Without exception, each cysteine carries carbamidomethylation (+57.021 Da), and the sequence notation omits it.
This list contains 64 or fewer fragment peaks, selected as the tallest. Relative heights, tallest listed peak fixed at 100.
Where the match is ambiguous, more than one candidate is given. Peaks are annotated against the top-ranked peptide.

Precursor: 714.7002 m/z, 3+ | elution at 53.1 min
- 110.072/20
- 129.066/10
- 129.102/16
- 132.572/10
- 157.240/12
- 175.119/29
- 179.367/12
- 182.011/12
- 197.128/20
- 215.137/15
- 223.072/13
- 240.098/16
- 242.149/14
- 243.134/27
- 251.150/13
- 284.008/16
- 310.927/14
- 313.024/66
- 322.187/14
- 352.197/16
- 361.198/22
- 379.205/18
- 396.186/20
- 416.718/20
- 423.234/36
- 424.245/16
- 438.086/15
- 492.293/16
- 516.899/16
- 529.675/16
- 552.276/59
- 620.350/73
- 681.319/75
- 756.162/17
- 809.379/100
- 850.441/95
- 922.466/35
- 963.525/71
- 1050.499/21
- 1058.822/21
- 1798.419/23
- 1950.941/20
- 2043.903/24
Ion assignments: Imm-H = 110.072 | y1 = 175.119 | int. Q[+0.9840]L-28 = 215.137 | int. LQ = 242.149 | int. Q[+0.9840]L = 243.134 | b2 = 251.150 | y2 = 322.187 | b6-18^2+ = 352.197 | b3 = 379.205 | y6-18^2+ = 396.186 | b7-18^2+ = 416.718 | y3 = 423.234 | b4 = 492.293 | y4 = 552.276 | b5 = 620.350 | y5 = 681.319 | y6 = 809.379 | b7 = 850.441 | y7 = 922.466 | b8 = 963.525 | b16-17 = 1950.941
Proposed peptide: HLQLQTQ[+0.9840]LEQLQEETFR
How sure: fairly high
Next best: none
Modifications: deamidation on Q7
Elemental formula: C93H148N26O32
Calculated mass: 2141.0753 Da
Mass error: +1.6 ppm
Share of listed intensity explained: 66%

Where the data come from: Biological source: Homo sapiens. Peptides were produced with trypsin as the protease. Ions fragmented via HCD.